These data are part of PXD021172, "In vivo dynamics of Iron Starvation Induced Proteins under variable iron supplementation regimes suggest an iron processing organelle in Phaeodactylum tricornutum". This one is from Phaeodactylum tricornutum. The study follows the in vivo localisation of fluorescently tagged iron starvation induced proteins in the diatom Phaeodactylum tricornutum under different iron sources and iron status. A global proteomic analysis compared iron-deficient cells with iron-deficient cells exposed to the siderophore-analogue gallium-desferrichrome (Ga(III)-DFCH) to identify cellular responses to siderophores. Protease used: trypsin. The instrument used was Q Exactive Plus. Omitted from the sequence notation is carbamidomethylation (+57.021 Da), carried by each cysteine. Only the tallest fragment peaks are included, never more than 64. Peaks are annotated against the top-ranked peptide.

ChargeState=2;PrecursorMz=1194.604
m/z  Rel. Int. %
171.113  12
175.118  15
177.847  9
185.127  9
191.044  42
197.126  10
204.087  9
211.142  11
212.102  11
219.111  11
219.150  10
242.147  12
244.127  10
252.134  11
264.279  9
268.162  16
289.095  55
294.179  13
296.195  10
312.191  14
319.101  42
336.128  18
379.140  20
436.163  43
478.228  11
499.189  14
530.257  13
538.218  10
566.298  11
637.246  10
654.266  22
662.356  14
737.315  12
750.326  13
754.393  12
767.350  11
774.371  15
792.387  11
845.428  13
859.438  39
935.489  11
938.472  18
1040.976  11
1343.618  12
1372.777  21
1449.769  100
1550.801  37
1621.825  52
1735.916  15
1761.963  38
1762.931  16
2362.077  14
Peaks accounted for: 478.228 = y4+, 662.356 = y6+, 938.472 = y8+, 1449.769 = y13+, 1550.801 = y14+, 1621.825 = y15+, 219.111 = b2+, 379.140 = b3+, 654.266 = b5+, 767.350 = b6+, 774.371 = y7-NH3+, 859.438 = y16-NH3++, 637.246 = b5-NH3+, 750.326 = b6-NH3+, 294.179 = internal TPI-H2O, 312.191 = internal TPI, 436.163 = internal FCQ
Candidate peptides:
  AFCQFIATPITSLFEAIMAEK - 0.90
Modified residues: only the fixed ones | Elemental formula: C110H170N24O31S2 | Calculated monoisotopic mass: 2387.1905 Da | Intensity explained: 45% | Bonds covered: 9 of 20 | Organism: Phaeodactylum tricornutum | Order not fixed by the main ion series: A1-F2, Q4-F5, P9-L13, F14-E15, A16-I17, M18-K21